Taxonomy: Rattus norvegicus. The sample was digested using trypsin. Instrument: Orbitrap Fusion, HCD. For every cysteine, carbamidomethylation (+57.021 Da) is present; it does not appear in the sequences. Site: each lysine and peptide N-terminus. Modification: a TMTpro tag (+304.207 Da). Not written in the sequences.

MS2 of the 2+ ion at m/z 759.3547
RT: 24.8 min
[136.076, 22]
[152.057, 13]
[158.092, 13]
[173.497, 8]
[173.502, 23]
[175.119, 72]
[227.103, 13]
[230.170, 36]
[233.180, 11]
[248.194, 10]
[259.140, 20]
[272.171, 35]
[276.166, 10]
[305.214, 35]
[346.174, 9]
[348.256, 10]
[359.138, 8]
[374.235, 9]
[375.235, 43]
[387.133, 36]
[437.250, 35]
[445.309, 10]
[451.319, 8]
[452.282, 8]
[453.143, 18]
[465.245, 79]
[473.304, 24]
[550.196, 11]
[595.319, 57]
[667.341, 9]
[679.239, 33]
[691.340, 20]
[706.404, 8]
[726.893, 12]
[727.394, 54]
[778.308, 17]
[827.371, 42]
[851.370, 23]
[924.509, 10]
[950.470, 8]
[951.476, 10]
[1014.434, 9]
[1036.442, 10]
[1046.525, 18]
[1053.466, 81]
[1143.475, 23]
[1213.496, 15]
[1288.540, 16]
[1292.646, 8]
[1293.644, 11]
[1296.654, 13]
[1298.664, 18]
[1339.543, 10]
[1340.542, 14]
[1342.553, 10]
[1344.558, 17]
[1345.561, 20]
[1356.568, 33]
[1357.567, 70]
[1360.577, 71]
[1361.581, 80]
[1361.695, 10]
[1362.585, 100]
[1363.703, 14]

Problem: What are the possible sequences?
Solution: CPECYEVTR (prob. 0.99)

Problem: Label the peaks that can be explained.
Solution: 136.08 -> imm Y | 158.09 -> y1-17 | 175.12 -> y1 | 259.14 -> y2-17 | 276.17 -> y2 | 305.21 -> tag ion | 375.24 -> y3 | 387.13 -> PEC internal | 437.25 -> a1 | 453.14 -> ECY internal | 465.25 -> b1 | 550.20 -> PECY internal | 667.34 -> y5 | 679.24 -> PECYE internal | 691.34 -> b3 | 778.31 -> PECYEV internal | 827.37 -> y6 | 851.37 -> b4 | 1014.43 -> b5 | 1036.44 -> y8-17 | 1053.47 -> y8 | 1143.48 -> b6

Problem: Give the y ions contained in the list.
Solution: y1, y2, y3, y5, y6 and y8.

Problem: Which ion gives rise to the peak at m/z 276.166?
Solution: m/z 276.166: y2, the last 2 residues (TR), charge 1+.

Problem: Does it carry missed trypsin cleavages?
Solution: None.

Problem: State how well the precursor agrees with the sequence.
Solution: Computed m/z 759.3560, giving -1.7 ppm error.